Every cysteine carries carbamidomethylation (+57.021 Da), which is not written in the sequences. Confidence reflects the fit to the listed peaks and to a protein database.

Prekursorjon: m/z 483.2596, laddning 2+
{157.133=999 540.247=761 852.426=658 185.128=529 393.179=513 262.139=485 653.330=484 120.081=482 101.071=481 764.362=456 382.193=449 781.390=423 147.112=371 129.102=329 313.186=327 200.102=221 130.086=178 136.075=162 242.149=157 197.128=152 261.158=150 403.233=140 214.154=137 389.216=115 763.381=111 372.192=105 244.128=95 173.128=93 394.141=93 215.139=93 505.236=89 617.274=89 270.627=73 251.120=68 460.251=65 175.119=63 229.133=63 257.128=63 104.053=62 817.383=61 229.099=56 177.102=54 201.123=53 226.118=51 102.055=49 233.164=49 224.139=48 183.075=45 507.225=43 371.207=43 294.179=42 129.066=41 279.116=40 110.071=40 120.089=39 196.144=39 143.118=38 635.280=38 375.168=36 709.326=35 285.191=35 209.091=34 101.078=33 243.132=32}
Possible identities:
- LAQIFMDK (high, 99%)
Modifications: none; Chemical formula: C44H72N10O12S; Matched intensity: 83%; Cleavages seen: 7 of 7; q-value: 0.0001; Measured neutral mass: 964.505 Da
Fragment matches:
147.112	y1
262.139	y2
393.179	y3
540.247	y4
270.627	y4²⁺
653.330	y5
781.390	y6
852.426	y7
185.128	b2
313.186	b3
129.102	y1-H2O
130.086	y1-NH3
244.128	y2-H2O
375.168	y3-H2O
763.381	y6-H2O
764.362	y6-NH3
382.193	y6-H2O²⁺
157.133	a2
285.191	a3
200.102	int. AQ
214.154	int. QI-CO
233.164	int. IF-CO
242.149	int. QI
251.120	int. FM-CO
261.158	int. IF
279.116	int. FM
389.216	int. QIF
394.141	int. FMD
460.251	int. AQIF
507.225	int. IFMD
101.071	Q immonium
104.053	M immonium
120.081	F immonium

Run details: Organism: Marchantia polymorpha. Conditions of this sample: run type: fraction series; material: thallus with rhizoids; pooled conditions: Tak-1, Tak-2, Mpfer-1, Mpmri-1; extract: strong cation exchange fractionation; fraction: SCX fraction 7. Digestion was done with trypsin. Fragmentation: HCD; instrument: Q Exactive Plus.